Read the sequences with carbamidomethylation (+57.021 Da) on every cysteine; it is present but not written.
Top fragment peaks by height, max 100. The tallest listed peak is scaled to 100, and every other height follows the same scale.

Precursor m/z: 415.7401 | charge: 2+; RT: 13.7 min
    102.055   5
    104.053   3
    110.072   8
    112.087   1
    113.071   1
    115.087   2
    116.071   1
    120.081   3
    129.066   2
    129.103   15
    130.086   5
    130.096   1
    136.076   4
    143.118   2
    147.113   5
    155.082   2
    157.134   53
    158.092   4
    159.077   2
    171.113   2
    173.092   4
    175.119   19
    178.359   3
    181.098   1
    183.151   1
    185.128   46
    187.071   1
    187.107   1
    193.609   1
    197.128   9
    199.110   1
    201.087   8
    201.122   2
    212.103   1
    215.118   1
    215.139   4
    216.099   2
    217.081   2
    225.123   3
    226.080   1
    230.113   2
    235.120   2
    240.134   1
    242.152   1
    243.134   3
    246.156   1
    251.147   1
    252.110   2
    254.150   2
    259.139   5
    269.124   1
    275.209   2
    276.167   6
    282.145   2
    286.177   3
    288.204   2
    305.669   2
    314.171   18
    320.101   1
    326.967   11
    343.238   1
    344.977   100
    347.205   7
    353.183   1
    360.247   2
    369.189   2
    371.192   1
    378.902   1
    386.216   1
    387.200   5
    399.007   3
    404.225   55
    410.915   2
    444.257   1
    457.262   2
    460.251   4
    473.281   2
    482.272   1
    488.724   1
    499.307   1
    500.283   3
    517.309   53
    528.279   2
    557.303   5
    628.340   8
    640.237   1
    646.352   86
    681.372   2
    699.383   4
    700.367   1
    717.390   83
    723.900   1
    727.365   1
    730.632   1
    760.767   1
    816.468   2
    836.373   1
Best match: IAELGATR
How sure: confident, 99%
Precursor mass error: -0.1 ppm
Share of listed intensity explained: 67%
Cleavages seen: 7 of 7
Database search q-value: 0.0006
Source protein: Large ribosomal subunit protein uL18 (rplR, Q9KP00)
Position in protein: 18-25
Observed mass: 829.466 Da
Residues whose order the peaks leave open: none
Peaks accounted for:
- 646.352: y6
- 717.390: y7
- 404.225: y4
- 517.309: y5
- 157.134: a2
- 185.128: b2
- 175.119: y1
- 314.171: b3
- 201.087: internal AE
- 628.340: y6-H2O
- 347.205: y3
- 276.167: y2
- 259.139: y2-NH3
- 102.055: immonium E
- 387.200: y4-NH3
- 215.139: internal EL-CO
- 173.092: internal AT
- 699.383: y7-H2O
- 158.092: y1-NH3
- 500.283: y5-NH3
- 225.123: internal EL-H2O
- 243.134: internal EL
- 286.177: a3
- 171.113: internal LG
- 143.118: internal LG-CO
- 155.082: internal AT-H2O
- 129.066: internal GA
- 230.113: internal GAT
- 700.367: y7-NH3
- 212.103: internal GAT-H2O
- 371.192: internal AELG
- 386.216: y4-H2O
- 112.087: immonium R-NH3
- 242.152: internal LGA
- 193.609: y4-H2O^2

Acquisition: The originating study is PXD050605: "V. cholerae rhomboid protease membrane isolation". The sample under study is from Vibrio cholerae O1 biovar El Tor str. N16961. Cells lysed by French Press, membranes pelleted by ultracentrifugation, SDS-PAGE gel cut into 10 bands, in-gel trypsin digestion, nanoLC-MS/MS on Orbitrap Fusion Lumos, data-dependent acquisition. Conditions of this sample: strain: N16961; material: membrane fraction; fraction: gel band 10. The digestion used trypsin. Source instrument: Orbitrap Fusion Lumos.